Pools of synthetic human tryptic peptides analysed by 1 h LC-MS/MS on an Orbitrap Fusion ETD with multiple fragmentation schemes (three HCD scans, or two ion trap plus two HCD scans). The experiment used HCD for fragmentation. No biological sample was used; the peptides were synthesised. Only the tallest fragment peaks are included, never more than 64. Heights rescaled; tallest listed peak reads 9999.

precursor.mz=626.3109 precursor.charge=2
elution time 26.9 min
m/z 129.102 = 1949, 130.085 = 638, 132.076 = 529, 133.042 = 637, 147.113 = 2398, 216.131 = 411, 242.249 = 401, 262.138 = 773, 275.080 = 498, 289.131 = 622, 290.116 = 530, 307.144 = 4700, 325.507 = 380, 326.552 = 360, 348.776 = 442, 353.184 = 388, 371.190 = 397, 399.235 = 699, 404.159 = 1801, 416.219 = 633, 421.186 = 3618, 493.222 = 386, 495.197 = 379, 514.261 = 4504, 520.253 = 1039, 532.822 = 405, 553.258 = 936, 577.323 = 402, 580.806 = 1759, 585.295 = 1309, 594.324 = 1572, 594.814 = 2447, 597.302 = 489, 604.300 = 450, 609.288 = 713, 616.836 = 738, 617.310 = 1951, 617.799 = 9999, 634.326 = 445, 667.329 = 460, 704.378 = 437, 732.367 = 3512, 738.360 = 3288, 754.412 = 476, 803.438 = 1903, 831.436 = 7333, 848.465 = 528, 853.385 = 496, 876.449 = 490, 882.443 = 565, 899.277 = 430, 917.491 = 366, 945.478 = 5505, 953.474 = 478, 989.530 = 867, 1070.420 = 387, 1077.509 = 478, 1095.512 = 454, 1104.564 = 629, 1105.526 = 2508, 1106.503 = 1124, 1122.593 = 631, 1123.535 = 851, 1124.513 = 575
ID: RLEDAFVNC(cam)K
Reliability: high
Competing matches: nothing close
Modifications: carbamidomethylation on C9 | Formula: C53H86N16O17S | Calculated mass: 1250.6078 Da | Explained intensity: 71% | Cleavages seen: 8 of 9
Explained peaks: 129.102 -> y1-H2O | 130.085 -> y1-NH3 | 133.042 -> imm C(cam) | 147.113 -> y1 | 275.080 -> internal-NC(cam) | 289.131 -> y2-H2O | 290.116 -> y2-NH3 | 307.144 -> y2 | 399.235 -> b3 | 404.159 -> y3-NH3 | 416.219 -> b7++ | 421.186 -> y3 | 514.261 -> b4 | 520.253 -> y4 | 553.258 -> b9++ | 585.295 -> b5 | 617.310 -> precursor-H2O++ | 617.799 -> precursor-NH3++ | 667.329 -> y5 | 732.367 -> b6 | 738.360 -> y6 | 803.438 -> a7 | 831.436 -> b7 | 853.385 -> y7 | 945.478 -> b8 | 1077.509 -> y9-H2O | 1095.512 -> y9